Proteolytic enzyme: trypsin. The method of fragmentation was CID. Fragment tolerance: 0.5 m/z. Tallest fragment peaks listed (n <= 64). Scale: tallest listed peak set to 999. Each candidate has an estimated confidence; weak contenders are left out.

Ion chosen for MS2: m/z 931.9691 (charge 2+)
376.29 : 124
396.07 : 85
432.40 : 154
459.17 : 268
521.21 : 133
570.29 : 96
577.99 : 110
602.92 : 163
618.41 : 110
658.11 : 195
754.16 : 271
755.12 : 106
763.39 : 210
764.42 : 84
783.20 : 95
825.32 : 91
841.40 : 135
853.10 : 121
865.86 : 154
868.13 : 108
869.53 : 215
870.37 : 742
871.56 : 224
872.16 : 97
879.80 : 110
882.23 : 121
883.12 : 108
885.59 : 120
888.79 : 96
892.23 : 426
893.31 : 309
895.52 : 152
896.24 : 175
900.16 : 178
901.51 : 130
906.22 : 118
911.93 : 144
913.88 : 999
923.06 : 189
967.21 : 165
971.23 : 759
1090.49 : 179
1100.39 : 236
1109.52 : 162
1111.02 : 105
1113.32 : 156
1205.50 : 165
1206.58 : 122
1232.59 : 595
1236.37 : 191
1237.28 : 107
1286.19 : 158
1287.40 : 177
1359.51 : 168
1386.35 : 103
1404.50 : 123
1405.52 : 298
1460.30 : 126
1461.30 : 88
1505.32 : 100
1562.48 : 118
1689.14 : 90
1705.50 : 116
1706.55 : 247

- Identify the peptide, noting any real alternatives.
    [TMT6plex]-AGGSEPQDEWGGSK[TMT6plex]	confident

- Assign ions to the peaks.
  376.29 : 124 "y1"
396.07 : 85 "?"
432.40 : 154 "?"
459.17 : 268 "?"
521.21 : 133 "?"
570.29 : 96 "?"
577.99 : 110 "?"
602.92 : 163 "?"
618.41 : 110 "?"
658.11 : 195 "?"
754.16 : 271 "?"
755.12 : 106 "?"
763.39 : 210 "y5"
764.42 : 84 "y5+i"
783.20 : 95 "?"
825.32 : 91 "?"
841.40 : 135 "?"
853.10 : 121 "?"
865.86 : 154 "?"
868.13 : 108 "?"
869.53 : 215 "?"
870.37 : 742 "?"
871.56 : 224 "?"
872.16 : 97 "?"
879.80 : 110 "?"
882.23 : 121 "?"
883.12 : 108 "?"
885.59 : 120 "?"
888.79 : 96 "?"
892.23 : 426 "y6"
893.31 : 309 "y6+i"
895.52 : 152 "?"
896.24 : 175 "?"
900.16 : 178 "?"
901.51 : 130 "?"
906.22 : 118 "?"
911.93 : 144 "?"
913.88 : 999 "?"
923.06 : 189 "prec-H2O²⁺"
967.21 : 165 "?"
971.23 : 759 "b8"
1090.49 : 179 "?"
1100.39 : 236 "b9"
1109.52 : 162 "?"
1111.02 : 105 "?"
1113.32 : 156 "?"
1205.50 : 165 "?"
1206.58 : 122 "?"
1232.59 : 595 "y9"
1236.37 : 191 "?"
1237.28 : 107 "?"
1286.19 : 158 "?"
1287.40 : 177 "?"
1359.51 : 168 "?"
1386.35 : 103 "?"
1404.50 : 123 "?"
1405.52 : 298 "?"
1460.30 : 126 "?"
1461.30 : 88 "?"
1505.32 : 100 "?"
1562.48 : 118 "y13"
1689.14 : 90 "?"
1705.50 : 116 "?"
1706.55 : 247 "?"

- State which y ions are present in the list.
  y1, y5, y6, y9 and y13.